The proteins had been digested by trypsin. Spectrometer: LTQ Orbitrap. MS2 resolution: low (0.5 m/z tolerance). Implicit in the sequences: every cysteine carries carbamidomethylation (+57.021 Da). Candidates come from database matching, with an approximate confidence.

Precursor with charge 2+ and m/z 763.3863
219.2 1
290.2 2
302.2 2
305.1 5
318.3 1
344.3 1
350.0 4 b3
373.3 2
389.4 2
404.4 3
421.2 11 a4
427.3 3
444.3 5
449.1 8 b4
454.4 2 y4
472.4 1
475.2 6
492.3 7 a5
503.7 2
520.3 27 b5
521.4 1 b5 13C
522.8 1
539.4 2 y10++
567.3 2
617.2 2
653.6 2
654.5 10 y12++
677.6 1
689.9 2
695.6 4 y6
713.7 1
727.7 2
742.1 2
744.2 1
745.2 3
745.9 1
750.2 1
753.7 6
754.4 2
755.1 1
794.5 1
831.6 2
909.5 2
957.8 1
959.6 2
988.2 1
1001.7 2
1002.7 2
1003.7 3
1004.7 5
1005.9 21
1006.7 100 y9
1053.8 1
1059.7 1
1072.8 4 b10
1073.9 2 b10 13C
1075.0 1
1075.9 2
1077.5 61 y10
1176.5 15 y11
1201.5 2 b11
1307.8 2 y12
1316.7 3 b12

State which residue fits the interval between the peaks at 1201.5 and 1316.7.
The residue mass of aspartate (D) is 115.0, which matches the gap of 115.2.

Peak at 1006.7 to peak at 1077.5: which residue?
Here the gap is 70.8, a match for alanine (A) with its residue mass of 71.0.

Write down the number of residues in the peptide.
14 amino acid residues.

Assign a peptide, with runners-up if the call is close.
FAMVAPDVQIEDGK[+6.0201]
Probability: 0.99

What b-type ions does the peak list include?
b3, b4, b5, b10, b11 and b12.

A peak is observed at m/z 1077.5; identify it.
The peak at m/z 1077.5 comes from y10, that is, the last 10 residues (APDVQIEDGK), charge 1+.

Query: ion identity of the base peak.
The ion y9 gives the peak at m/z 1006.7; it corresponds to the last 9 residues (PDVQIEDGK), charge 1+.

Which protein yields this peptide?
SUMO-activating enzyme subunit 2 (Uba2, Q9Z1F9), residues 471 to 484.